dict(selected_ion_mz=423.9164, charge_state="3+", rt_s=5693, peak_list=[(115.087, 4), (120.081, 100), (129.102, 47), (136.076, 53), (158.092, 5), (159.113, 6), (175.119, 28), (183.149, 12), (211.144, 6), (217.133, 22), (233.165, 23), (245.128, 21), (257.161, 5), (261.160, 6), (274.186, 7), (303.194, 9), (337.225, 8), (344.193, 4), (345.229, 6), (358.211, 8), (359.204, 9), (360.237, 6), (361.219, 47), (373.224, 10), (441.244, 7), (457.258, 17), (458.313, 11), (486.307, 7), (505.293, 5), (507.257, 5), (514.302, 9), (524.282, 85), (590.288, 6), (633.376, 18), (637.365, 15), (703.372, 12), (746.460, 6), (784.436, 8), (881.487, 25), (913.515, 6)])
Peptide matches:
  FLKPFIYSVR [firm, 99%]
Mods: none | Formula: C64H96N14O13 | Calculated mass: 1268.7281 Da | Matched intensity: 75% | Observed mass: 1268.727 Da | Residues the ladder does not order: F1-L2
Ions assigned:
* 175.119 = y1
* 274.186 = y2
* 361.219 = y3
* 524.282 = y4
* 637.365 = y5
* 784.436 = y6
* 881.487 = y7
* 441.244 = y7 2+
* 505.293 = y8 2+
* 261.160 = b2
* 486.307 = b4
* 633.376 = b5
* 746.460 = b6
* 158.092 = y1-NH3
* 257.161 = y2-NH3
* 344.193 = y3-NH3
* 507.257 = y4-NH3
* 233.165 = a2
* 458.313 = a4
* 217.133 = internal PF-CO
* 245.128 = internal PF
* 373.224 = internal KPF
* 120.081 = immonium F
* 136.076 = immonium Y
Probable co-eluting peptide: LPFPIIDDKGR/3 at m/z 424.24, with b2 211.144, b3 358.211, y3 360.237, y5 590.288, y6 703.372, y8 913.515

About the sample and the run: The sample is from Mus musculus. Experimental condition: genotype: wild type; material: bladder; extract: integral membrane fraction (carbonate-extracted); time: adult. Cleavage enzyme: trypsin.